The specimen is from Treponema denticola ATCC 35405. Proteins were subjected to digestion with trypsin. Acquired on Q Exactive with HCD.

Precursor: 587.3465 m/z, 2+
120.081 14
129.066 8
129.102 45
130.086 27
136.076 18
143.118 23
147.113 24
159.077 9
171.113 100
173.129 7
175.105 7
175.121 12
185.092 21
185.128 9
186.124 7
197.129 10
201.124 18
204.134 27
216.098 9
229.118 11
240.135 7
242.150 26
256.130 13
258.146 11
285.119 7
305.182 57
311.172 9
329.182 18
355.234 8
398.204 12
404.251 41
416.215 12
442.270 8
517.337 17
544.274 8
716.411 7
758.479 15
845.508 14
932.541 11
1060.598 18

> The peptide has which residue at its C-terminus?
The residue is lysine (K).

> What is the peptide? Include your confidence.
1. IGASSGIAIVTGK: confident, 99%

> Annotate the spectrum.
y1 at 147.113, y2 at 204.134, y3 at 305.182, y4 at 404.251, y5 at 517.337, y8 at 758.479, y9 at 845.508, y10 at 932.541, y12 at 1060.598, b2 at 171.113, b3 at 242.150, b4 at 329.182, b5 at 416.215, y1-H2O at 129.102, y1-NH3 at 130.086, y2-H2O at 186.124, b4-H2O at 311.172, b5-H2O at 398.204, a2 at 143.118, GA internal at 129.066, AS internal at 159.077, VT-CO internal at 173.129, IA internal at 185.128, VT internal at 201.124, GAS internal at 216.098, SGI-H2O internal at 240.135, SGI internal at 258.146, GIAI internal at 355.234

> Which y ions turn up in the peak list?
y1, y2, y3, y4, y5, y8, y9, y10 and y12.

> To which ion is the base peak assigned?
Identity of m/z 171.113: b2 - the first 2 residues (IG), charge 1+.

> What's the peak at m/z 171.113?
m/z 171.113 is due to b2, that is, the first 2 residues (IG), charge 1+.